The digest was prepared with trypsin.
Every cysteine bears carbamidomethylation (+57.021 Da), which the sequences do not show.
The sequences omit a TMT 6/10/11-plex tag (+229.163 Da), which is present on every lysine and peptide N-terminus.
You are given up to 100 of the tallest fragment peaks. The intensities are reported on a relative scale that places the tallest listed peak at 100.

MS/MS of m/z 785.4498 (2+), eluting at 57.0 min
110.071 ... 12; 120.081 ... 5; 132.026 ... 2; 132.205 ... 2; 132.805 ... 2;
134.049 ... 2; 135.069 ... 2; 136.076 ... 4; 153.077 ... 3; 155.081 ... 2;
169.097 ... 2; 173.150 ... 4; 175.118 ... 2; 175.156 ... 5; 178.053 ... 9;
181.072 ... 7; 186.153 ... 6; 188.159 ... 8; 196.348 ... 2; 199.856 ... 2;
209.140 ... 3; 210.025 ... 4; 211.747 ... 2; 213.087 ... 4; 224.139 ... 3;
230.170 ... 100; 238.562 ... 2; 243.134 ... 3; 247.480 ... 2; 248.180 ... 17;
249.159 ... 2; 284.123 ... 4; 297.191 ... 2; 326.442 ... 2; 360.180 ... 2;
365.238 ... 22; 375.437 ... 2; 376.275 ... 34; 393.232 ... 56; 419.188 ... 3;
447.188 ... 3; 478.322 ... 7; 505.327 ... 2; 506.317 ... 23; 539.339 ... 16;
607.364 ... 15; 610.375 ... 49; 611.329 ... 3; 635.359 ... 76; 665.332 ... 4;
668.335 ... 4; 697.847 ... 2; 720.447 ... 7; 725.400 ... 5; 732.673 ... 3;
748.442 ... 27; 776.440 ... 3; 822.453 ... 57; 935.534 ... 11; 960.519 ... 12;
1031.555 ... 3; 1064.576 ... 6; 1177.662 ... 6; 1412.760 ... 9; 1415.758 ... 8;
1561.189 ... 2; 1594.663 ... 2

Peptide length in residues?
The peptide has 9 residues.

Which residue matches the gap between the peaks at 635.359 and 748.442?
The gap amounts to 113.083; the matching residue is leucine or isoleucine (L/I) at residue mass 113.084.

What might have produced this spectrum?
YIELPDAYK [very strong, 99%]

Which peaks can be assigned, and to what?
136.076 -> imm. Y | 213.087 -> PD internal | 230.170 -> tag ion | 243.134 -> IE internal | 284.123 -> PDA internal | 365.238 -> a1 | 376.275 -> y1 | 393.232 -> b1 | 447.188 -> PDAY internal | 478.322 -> a2 | 506.317 -> b2 | 539.339 -> y2 | 607.364 -> a3 | 610.375 -> y3 | 635.359 -> b3 | 720.447 -> a4 | 725.400 -> y4 | 748.442 -> b4 | 776.440 -> p-18^2+ | 822.453 -> y5 | 935.534 -> y6 | 960.519 -> b6 | 1031.555 -> b7 | 1064.576 -> y7 | 1177.662 -> y8

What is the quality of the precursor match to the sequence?
The m/z calculates to 785.4501, so the error is -0.3 ppm.

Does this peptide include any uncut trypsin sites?
Zero.

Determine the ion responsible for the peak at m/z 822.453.
m/z 822.453 represents y5, namely the last 5 residues (PDAYK), charge 1+.